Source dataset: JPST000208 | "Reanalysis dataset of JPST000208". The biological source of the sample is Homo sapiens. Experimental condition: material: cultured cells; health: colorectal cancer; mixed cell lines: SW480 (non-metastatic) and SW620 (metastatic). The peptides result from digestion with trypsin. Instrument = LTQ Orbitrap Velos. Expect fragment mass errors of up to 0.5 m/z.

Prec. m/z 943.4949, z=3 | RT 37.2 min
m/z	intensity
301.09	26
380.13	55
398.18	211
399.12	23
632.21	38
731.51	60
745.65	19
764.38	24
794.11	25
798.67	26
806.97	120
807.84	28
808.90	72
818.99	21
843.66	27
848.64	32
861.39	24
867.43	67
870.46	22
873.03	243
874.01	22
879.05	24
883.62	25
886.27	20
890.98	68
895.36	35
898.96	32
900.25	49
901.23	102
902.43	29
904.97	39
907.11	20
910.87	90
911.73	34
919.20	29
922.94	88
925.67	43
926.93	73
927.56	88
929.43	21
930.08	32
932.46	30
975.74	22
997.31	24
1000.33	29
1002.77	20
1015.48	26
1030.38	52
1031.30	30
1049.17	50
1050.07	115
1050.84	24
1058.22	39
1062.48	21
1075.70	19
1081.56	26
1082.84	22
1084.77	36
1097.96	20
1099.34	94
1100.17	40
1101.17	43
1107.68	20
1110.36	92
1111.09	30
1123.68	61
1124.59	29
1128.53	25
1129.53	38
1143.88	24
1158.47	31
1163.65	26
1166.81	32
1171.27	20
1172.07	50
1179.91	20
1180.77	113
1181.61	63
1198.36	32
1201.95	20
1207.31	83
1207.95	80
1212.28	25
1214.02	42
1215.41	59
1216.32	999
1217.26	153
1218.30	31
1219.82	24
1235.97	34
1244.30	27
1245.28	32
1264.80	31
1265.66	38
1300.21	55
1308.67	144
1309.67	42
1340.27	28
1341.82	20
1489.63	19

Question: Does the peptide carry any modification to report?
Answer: None to report.

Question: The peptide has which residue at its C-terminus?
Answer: K = lysine.

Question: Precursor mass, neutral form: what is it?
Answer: Neutral mass = 3 × (m/z − 1.00728) = 2827.463 Da.

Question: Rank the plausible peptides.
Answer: VIGANKNQEEEKSGKWEGLVYAPPGK [99%]

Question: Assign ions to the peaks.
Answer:
m/z 301.09: y3
m/z 398.18: y4
m/z 632.21: y6
m/z 901.23: y9
m/z 1030.38: y10
m/z 808.90: y15 2+
m/z 1308.67: y24 2+
m/z 806.97: b15 2+
m/z 1099.34: b20 2+
m/z 1180.77: b21 2+
m/z 873.03: y24 3+ or y16 2+
m/z 1216.32: y11 or b22 2+
m/z 399.12: y4 isotope
m/z 902.43: y9 isotope
m/z 1031.30: y10 isotope

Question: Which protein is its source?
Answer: Thyroid hormone receptor-associated protein 3 (THRAP3, Q9Y2W1), residues 456 to 481.